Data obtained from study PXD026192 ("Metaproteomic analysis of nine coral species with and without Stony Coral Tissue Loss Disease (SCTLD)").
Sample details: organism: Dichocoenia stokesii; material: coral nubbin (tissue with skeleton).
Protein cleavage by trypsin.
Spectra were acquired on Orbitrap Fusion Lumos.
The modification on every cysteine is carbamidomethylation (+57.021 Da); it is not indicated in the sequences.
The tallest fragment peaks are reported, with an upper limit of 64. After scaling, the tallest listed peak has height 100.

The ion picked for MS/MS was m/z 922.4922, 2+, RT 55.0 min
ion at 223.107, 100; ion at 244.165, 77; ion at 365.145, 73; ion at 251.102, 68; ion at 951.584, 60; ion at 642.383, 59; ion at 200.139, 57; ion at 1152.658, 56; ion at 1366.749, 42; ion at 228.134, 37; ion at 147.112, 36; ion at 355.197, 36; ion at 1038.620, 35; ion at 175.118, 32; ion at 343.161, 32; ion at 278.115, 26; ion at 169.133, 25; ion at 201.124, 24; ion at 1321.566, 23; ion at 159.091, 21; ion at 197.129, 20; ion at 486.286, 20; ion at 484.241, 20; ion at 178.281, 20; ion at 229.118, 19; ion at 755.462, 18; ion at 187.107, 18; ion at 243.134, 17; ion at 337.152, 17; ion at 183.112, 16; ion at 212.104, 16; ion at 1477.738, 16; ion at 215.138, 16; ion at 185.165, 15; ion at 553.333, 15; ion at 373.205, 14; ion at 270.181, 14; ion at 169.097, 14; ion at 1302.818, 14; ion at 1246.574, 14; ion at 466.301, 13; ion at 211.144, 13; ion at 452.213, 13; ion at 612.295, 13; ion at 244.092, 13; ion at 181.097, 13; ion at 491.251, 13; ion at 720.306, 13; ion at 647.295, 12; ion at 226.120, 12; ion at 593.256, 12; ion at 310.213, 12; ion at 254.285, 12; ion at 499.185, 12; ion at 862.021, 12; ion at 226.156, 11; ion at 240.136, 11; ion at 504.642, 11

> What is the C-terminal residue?
K (lysine).

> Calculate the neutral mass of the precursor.
M = (m/z − 1.00728) × 2 = 1842.970 Da.

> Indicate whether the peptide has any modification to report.
No modifications to list.

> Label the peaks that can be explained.
y1 +K = 147.112, y2 +P = 244.165, y3 +E = 373.205, y4 +I = 486.286, y6 +GV = 642.383, y7 +I = 755.462, y9 +PV = 951.584, y10 +S = 1038.620, y11 +N = 1152.658, y13 +DV = 1366.749, b2 +SY = 251.102, b3 +N = 365.145, b5 +ID = 593.256, y2-18 = 226.156, y3-18 = 355.197, a2 = 223.107, a3 = 337.152, int. PV-28 = 169.133, int. PV = 197.129, int. NI-28 = 200.139, int. ID-28 = 201.124, int. IE-28 = 215.138, int. NI = 228.134, int. ID = 229.118, int. IE = 243.134, int. VIG = 270.181, int. YN = 278.115, int. PVI = 310.213, int. NID = 343.161, int. PVIGV = 466.301

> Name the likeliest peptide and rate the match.
1. SYNIDVNSPVIGVIEPK (confidence 99%)

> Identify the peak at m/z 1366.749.
For m/z 1366.749, the assignment is y13: the last 13 residues (DVNSPVIGVIEPK), charge 1+.